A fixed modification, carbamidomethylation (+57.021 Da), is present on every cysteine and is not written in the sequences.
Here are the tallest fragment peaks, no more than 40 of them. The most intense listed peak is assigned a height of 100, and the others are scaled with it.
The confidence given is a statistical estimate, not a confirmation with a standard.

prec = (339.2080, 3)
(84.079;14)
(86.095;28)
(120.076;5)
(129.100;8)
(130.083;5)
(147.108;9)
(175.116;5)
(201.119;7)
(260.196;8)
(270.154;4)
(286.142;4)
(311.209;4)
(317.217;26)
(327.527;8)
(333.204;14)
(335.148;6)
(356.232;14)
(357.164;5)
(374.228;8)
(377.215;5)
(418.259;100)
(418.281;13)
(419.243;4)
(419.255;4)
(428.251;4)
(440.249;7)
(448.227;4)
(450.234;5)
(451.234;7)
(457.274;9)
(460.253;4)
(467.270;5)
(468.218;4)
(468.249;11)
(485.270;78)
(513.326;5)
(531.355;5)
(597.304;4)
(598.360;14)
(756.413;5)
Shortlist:
1. KINELTGIK (prob. 98%)
Mass error: -5.1 ppm
Bond coverage: 5 of 8
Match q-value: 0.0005
Protein's organism: Homo sapiens
Precursor neutral mass: 1014.602 Da
Residues the ladder does not order: K1-N3, I8-K9
Marked peaks: y2 +IK at 260.20; y3 +G at 317.22; y4 +T at 418.26; y5 +L at 531.36; b3 +KIN at 356.23; b4 +E at 485.27; b5 +L at 598.36; b7 +TG at 756.41; y4-NH3++ at 201.12; b4-H2O at 467.27; b4-NH3 at 468.25; a4 at 457.27; prec-H2O+++ at 333.20; imm. K-NH3 at 84.08; imm. L/I at 86.10

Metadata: Taxonomy: Homo sapiens. Recorded for this sample: strain: 201B7 (induced pluripotent stem cell line); material: cells. Protease used: trypsin. MS/MS acquired on TripleTOF 5600.